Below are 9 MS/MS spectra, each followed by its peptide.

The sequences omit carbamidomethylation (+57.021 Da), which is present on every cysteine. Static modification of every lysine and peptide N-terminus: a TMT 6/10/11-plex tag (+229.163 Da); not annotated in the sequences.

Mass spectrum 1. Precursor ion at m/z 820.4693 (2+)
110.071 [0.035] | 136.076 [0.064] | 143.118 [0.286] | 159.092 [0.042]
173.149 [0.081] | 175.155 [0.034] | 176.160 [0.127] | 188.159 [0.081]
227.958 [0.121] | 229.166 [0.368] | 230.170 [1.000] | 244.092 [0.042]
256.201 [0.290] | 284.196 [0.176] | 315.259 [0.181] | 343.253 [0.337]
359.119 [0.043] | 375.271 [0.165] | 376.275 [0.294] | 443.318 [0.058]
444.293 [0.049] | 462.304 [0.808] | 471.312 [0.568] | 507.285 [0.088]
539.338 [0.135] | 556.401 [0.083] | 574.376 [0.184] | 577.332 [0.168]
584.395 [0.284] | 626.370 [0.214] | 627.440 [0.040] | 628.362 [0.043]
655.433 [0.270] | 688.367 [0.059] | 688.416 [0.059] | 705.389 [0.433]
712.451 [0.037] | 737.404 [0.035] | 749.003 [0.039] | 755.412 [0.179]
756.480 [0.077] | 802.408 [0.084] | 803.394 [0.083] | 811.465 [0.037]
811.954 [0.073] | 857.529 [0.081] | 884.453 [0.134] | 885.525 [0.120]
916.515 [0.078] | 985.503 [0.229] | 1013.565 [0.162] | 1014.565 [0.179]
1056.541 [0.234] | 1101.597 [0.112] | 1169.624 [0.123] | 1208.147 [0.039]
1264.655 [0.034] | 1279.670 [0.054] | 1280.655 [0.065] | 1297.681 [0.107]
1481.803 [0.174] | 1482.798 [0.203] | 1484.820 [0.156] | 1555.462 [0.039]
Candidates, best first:
- LQLATEESYK, probability 99%
Fragment assignments: y(1) 376.275, y(2) 539.338, y(3) 626.370, y(4) 755.412, y(5) 884.453, y(6) 985.503, y(7) 1056.541, y(8) 1169.624, y(9) 1297.681, b(1) 343.253, b(2) 471.312, b(3) 584.395, b(4) 655.433, b(5) 756.480, b(6) 885.525, b(7) 1014.565, b(8) 1101.597, b(9) 1264.655, y(4)-H2O 737.404, y(9)-H2O 1279.670, y(9)-NH3 1280.655, a(1) 315.259, a(2) 443.318, a(3) 556.401, a(4) 627.440, a(6) 857.529, prec-H2O++ 811.465, prec-NH3++ 811.954, Y immonium 136.076, intact tag 230.170

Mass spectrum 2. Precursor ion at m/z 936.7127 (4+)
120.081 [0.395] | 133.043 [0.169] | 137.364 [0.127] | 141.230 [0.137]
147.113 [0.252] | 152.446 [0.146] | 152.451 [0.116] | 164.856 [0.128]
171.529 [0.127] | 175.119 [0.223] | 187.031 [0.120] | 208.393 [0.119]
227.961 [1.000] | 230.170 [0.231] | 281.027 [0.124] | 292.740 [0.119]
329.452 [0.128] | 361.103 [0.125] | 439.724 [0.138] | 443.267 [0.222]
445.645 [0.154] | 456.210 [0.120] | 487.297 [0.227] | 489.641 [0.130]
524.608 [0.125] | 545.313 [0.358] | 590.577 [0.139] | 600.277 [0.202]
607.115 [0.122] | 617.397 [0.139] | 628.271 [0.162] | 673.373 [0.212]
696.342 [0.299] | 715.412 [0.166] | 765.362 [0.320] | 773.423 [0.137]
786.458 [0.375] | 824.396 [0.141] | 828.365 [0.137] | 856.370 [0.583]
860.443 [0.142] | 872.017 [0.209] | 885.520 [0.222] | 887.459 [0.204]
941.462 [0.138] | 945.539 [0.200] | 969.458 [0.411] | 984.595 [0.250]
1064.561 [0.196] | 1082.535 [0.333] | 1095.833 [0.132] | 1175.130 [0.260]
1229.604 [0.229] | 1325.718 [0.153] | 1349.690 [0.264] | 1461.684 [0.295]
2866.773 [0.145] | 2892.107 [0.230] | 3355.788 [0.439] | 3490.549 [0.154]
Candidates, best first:
- TSYDCILFPTADGWLTIVDTTEQGDLDQALR, probability 90%
Fragment assignments: y(1) 175.119, y(4) 487.297, y(6) 715.412, y(8) 887.459, y(13) 1461.684, b(4) 696.342, b(5) 856.370, b(6) 969.458, b(7) 1082.535, b(8) 1229.604, a(6) 941.462, internal-PTADGW 628.271, F immonium 120.081, C(cam) immonium 133.043, intact tag 230.170

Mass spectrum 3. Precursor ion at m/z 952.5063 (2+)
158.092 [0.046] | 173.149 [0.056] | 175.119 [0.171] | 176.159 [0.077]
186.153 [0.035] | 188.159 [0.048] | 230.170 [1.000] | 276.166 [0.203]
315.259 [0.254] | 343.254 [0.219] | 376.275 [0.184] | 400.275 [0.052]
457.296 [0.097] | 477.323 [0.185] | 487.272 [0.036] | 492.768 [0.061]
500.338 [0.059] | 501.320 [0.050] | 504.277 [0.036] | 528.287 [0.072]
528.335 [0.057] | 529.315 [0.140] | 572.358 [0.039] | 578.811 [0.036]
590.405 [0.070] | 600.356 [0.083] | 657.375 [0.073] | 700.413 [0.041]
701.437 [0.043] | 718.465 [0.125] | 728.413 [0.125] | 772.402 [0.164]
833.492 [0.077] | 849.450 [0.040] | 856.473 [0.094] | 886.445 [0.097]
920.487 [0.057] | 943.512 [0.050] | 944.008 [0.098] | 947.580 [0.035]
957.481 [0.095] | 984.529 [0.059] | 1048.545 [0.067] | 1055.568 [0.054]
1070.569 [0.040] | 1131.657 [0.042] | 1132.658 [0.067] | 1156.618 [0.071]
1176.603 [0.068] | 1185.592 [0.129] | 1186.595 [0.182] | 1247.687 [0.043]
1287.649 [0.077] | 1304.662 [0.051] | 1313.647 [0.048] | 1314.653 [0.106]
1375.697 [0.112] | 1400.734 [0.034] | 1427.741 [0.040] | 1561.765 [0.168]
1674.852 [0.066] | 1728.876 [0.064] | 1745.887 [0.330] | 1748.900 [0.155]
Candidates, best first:
- LGEAQQQATMIVETR, probability 99%
Fragment assignments: y(1) 175.119, y(2) 276.166, y(4) 504.277, y(7) 849.450, y(8) 920.487, y(9) 1048.545, y(10) 1176.603, y(11) 1304.662, y(12) 1375.697, y(14) 1561.765, b(1) 343.254, b(2) 400.275, b(3) 529.315, b(4) 600.356, b(5) 728.413, b(6) 856.473, b(7) 984.529, b(8) 1055.568, b(9) 1156.618, b(10) 1287.649, b(11) 1400.734, y(1)-NH3 158.092, a(1) 315.259, a(3) 501.320, a(4) 572.358, a(5) 700.413, intact tag 230.170

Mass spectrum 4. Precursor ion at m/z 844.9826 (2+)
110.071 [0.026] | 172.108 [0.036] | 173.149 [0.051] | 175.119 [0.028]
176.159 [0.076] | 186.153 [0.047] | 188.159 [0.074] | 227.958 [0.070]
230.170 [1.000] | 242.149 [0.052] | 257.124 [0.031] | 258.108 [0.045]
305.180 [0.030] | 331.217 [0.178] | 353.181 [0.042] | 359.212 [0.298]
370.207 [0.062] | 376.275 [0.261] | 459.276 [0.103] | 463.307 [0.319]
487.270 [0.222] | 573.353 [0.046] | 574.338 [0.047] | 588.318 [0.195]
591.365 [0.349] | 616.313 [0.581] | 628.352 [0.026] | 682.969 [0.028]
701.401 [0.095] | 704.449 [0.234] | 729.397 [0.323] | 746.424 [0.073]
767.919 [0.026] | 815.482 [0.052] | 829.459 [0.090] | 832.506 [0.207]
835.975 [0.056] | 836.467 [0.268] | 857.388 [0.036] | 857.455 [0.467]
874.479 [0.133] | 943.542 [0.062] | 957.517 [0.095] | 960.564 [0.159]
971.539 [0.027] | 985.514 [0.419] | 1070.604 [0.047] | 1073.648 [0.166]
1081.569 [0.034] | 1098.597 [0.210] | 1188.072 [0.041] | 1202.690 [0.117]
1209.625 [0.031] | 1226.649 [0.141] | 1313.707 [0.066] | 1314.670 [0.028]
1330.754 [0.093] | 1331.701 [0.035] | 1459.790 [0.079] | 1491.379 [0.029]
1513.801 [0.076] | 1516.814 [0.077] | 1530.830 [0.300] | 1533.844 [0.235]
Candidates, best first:
- EQELQQLQSK, probability 99%
Fragment assignments: y(1) 376.275, y(2) 463.307, y(3) 591.365, y(4) 704.449, y(5) 832.506, y(6) 960.564, y(7) 1073.648, y(8) 1202.690, y(9) 1330.754, b(1) 359.212, b(2) 487.270, b(3) 616.313, b(4) 729.397, b(5) 857.455, b(6) 985.514, b(7) 1098.597, b(8) 1226.649, y(3)-H2O 573.353, y(3)-NH3 574.338, y(5)-NH3 815.482, y(6)-NH3 943.542, b(7)-NH3 1081.569, b(8)-NH3 1209.625, a(1) 331.217, a(2) 459.276, a(3) 588.318, a(4) 701.401, a(5) 829.459, a(6) 957.517, a(7) 1070.604, prec-H2O++ 835.975, prec-NH3++ 836.467, internal-LQ 242.149, internal-QQ 257.124, internal-QE 258.108, internal-LQQ 370.207, intact tag 230.170

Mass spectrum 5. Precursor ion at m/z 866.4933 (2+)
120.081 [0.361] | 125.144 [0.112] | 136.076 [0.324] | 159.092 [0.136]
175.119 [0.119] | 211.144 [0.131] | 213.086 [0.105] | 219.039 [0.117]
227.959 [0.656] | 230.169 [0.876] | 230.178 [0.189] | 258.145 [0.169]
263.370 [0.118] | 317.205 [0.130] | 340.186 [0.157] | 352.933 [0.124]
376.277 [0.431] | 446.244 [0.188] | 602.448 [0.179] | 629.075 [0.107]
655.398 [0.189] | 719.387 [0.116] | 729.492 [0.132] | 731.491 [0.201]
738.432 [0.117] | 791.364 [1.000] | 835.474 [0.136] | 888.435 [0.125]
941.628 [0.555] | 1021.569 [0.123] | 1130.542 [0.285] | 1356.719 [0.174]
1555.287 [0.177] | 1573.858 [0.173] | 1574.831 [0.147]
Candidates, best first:
- SETEDPIELLK, probability 99%
Fragment assignments: y(1) 376.277, y(3) 602.448, y(4) 731.491, y(6) 941.628, b(1) 317.205, b(2) 446.244, b(5) 791.364, b(8) 1130.542, b(10) 1356.719, internal-PIE 340.186

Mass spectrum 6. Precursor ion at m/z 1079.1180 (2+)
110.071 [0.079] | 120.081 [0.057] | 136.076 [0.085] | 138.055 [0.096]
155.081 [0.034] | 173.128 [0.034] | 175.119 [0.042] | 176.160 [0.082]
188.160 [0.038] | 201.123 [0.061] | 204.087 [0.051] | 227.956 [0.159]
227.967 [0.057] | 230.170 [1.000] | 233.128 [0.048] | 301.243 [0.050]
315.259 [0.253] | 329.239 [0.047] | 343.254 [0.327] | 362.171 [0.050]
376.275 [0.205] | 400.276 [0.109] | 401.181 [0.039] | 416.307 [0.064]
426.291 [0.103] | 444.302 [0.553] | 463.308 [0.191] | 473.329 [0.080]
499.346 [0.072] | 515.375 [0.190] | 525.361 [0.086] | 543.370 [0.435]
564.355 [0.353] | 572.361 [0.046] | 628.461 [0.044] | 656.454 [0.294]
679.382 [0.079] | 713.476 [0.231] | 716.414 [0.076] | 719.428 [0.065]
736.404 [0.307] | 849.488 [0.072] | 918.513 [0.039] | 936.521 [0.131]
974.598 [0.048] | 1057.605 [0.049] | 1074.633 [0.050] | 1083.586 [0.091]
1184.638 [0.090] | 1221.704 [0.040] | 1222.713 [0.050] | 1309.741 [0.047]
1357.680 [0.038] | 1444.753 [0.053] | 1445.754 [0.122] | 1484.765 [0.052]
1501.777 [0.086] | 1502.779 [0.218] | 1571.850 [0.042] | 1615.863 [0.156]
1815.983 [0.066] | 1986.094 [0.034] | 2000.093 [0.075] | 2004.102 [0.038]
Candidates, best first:
- ITVLGPYTFSIGDTSK, probability 99%
Fragment assignments: y(1) 376.275, y(2) 463.308, y(3) 564.355, y(4) 679.382, y(5) 736.404, y(6) 849.488, y(7) 936.521, y(8) 1083.586, y(9) 1184.638, y(11) 1444.753, y(12) 1501.777, b(1) 343.254, b(2) 444.302, b(3) 543.370, b(4) 656.454, b(5) 713.476, b(8) 1074.633, b(9) 1221.704, y(7)-H2O 918.513, b(2)-H2O 426.291, b(3)-H2O 525.361, a(1) 315.259, a(2) 416.307, a(3) 515.375, a(4) 628.461, internal-GP 155.081, internal-TV-CO 173.128, internal-TV 201.123, internal-PYT 362.171, F immonium 120.081, Y immonium 136.076, intact tag 230.170, b(9) M+1 1222.713

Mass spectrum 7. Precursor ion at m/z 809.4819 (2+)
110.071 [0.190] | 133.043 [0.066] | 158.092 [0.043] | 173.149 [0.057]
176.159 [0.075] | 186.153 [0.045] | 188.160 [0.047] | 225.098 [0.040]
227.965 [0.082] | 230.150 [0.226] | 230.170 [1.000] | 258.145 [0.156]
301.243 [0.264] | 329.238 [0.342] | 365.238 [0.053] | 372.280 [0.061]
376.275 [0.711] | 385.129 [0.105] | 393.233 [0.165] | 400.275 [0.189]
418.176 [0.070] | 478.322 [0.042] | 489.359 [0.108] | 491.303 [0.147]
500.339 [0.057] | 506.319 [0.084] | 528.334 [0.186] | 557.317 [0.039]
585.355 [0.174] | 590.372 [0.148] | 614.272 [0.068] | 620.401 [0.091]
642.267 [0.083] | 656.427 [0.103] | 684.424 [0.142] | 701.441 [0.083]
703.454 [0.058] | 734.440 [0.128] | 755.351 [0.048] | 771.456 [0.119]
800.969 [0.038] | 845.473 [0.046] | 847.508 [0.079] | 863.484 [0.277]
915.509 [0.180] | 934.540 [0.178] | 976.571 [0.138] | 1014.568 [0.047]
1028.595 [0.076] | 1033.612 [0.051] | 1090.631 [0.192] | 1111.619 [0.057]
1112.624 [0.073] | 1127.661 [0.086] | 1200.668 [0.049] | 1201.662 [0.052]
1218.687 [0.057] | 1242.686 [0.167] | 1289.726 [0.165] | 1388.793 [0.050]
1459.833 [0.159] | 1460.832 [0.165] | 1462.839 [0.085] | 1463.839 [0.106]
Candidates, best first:
- VAQGVSGSIVDK, probability 99%
Fragment assignments: y(1) 376.275, y(2) 491.303, y(3) 590.372, y(4) 703.454, y(6) 847.508, y(7) 934.540, y(8) 1033.612, y(9) 1090.631, y(10) 1218.687, y(11) 1289.726, b(1) 329.238, b(2) 400.275, b(3) 528.334, b(4) 585.355, b(5) 684.424, b(6) 771.456, b(8) 915.509, b(9) 1028.595, b(10) 1127.661, b(11) 1242.686, y(10)-H2O 1200.668, y(10)-NH3 1201.662, a(1) 301.243, a(2) 372.280, a(3) 500.339, a(5) 656.427, prec-NH3++ 800.969, internal-GSI 258.145, intact tag 230.170

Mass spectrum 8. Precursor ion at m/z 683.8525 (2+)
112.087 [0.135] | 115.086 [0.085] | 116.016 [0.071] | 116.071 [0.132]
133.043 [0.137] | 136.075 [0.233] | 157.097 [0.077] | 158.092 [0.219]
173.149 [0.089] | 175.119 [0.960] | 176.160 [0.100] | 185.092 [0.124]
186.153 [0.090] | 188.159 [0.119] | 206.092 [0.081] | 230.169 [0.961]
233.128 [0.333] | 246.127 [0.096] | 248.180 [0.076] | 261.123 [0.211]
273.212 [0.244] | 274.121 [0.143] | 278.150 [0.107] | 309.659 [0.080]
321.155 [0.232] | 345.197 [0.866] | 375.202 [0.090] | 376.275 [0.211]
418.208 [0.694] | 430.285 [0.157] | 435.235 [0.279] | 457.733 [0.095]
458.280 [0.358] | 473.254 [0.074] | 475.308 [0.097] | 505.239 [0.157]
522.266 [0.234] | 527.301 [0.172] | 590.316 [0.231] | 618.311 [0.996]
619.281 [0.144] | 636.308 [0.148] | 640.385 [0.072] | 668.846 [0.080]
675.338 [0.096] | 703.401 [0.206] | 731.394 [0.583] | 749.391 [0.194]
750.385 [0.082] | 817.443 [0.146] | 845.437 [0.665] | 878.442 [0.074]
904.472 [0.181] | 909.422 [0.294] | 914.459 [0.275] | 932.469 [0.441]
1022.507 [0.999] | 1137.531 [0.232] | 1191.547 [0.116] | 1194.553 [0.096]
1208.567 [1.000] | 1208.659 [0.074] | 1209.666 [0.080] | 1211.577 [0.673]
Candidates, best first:
- DLCLNSPYR, probability 99%
Fragment assignments: y(1) 175.119, y(3) 435.235, y(4) 522.266, y(5) 636.308, y(6) 749.391, y(6)++ 375.202, y(7) 909.422, y(8) 1022.507, b(1) 345.197, b(2) 458.280, b(3) 618.311, b(4) 731.394, b(5) 845.437, b(6) 932.469, y(1)-NH3 158.092, y(2)-NH3 321.155, y(3)-NH3 418.208, y(4)-NH3 505.239, y(5)-NH3 619.281, b(6)-H2O 914.459, a(2) 430.285, a(3) 590.316, a(4) 703.401, a(5) 817.443, a(6) 904.472, prec-NH3++ 675.338, internal-SP-CO 157.097, internal-SP 185.092, internal-PY-CO 233.128, internal-LC-CO 246.127, internal-PY 261.123, internal-LC 274.121, R-NH3 immonium 112.087, C(cam) immonium 133.043, Y immonium 136.075, intact tag 230.169

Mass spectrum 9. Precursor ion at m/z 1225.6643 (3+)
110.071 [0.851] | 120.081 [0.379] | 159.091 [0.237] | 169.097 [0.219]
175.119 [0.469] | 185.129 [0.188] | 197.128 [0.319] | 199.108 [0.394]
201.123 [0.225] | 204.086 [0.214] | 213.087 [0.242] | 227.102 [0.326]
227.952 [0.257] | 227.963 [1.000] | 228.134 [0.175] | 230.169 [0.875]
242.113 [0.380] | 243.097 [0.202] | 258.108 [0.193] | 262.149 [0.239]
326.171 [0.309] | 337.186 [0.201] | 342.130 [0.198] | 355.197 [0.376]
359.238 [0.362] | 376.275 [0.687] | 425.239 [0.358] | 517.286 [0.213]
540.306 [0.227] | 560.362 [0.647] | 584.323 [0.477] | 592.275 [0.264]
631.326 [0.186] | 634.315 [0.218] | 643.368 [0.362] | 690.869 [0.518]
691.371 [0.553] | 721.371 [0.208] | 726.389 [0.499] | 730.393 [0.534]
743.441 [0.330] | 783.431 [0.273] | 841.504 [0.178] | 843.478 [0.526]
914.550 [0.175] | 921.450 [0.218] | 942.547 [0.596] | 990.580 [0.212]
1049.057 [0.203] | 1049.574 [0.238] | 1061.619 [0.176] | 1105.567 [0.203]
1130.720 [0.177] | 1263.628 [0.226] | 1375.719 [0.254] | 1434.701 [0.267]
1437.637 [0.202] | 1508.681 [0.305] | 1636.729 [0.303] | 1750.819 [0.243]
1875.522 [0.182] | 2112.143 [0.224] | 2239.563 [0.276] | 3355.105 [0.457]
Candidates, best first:
- ATDNVIVHSVDALPTPDLVILSTNTANLSDAIR, probability 90%
Fragment assignments: y(1) 175.119, y(3) 359.238, y(13) 1375.719, b(3) 517.286, b(4) 631.326, b(5) 730.393, b(6) 843.478, b(7) 942.547, b(8)++ 540.306, b(11)++ 690.869, b(12)++ 726.389, a(7) 914.550, internal-PDL 326.171, internal-PDLV 425.239, H immonium 110.071, intact tag 230.169, b(11)++ M+1 691.371

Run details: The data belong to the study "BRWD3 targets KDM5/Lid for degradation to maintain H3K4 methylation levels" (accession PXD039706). Sample species: Drosophila melanogaster. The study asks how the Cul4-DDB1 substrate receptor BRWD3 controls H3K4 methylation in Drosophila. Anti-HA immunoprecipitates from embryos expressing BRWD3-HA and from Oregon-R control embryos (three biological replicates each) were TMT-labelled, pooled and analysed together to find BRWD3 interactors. Sample details: material: embryos; time: 18-24 h after egg laying; extract: anti-HA immunoprecipitation; mixed conditions: BRWD3-HA IP and Oregon-R control IP, 3 replicates each. Proteolytic enzyme: trypsin. Spectra were recorded on Orbitrap Fusion using HCD fragmentation.